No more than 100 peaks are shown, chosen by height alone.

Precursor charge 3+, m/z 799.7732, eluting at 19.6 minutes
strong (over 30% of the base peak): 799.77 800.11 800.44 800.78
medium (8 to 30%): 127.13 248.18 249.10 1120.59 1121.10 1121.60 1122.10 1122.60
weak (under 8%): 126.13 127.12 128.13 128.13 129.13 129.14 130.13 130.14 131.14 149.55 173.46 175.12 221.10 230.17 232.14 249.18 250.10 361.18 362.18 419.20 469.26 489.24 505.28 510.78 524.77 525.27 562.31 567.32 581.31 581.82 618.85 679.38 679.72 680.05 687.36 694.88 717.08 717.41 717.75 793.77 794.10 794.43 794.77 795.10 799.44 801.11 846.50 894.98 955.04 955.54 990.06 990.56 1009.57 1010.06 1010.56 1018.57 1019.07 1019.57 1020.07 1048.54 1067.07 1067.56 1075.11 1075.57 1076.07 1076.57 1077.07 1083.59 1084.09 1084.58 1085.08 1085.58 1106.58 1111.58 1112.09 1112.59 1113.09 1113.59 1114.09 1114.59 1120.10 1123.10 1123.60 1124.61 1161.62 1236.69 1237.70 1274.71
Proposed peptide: (tmt)-Q(-nh3)HLGGSQQLLNYK(tmt)QEGR [45%]; alternatively (tmt)-QHLGGSQ(-nh3)QLLNYK(tmt)QEGR [15%]; alternatively anything else [40%]
The fragments leave the site open.
Explained peaks under the best match:
mz,ion
800.11,parent 3+ M+1
799.77,parent 3+
800.44,parent 3+ M+2
800.78,parent 3+ M+3
127.13,reporter ion
128.13,reporter ion
129.14,reporter ion
794.43,parent-NH3 3+ M+1
131.14,reporter ion
794.10,parent-NH3 3+
232.14,y2
524.77,b8 2+
794.77,parent-NH3 3+ M+2
127.12,reporter ion
230.17,whole tag
130.13,reporter ion
130.14,reporter ion
1084.58,b15 2+ M+2
128.13,reporter ion
1084.09,b15 2+ M+1
1083.59,b15 2+
525.27,b8 2+ M+1
795.10,parent-NH3 3+ M+3
175.12,y1
129.13,reporter ion
581.31,b9 2+
1085.08,b15 2+ M+3
793.77,parent-H2O 3+
562.31,y7 2+
1010.56,b14-NH3 2+
1048.54,b8
126.13,reporter ion
1236.69,y8
618.85,y8 2+
489.24,y4
1106.58,y7-NH3
581.82,b9 2+ M+1
1009.57,y6
955.04,b13 2+
955.54,b13 2+ M+1
1161.62,b9
1237.70,y8 M+1
1010.06,b14-H2O 2+
846.50,y5
894.98,y14-H2O 2+
1274.71,b10
361.18,y3
505.28,y6 2+
694.88,b11 2+

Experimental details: Organism(s): Homo sapiens. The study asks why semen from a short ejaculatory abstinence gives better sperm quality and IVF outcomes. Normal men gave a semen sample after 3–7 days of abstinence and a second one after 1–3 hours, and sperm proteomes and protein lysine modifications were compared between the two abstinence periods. The sample: material: sperm from semen; clinical group: normal. enzyme=trypsin. Instrument: Orbitrap Fusion (fragmentation by HCD).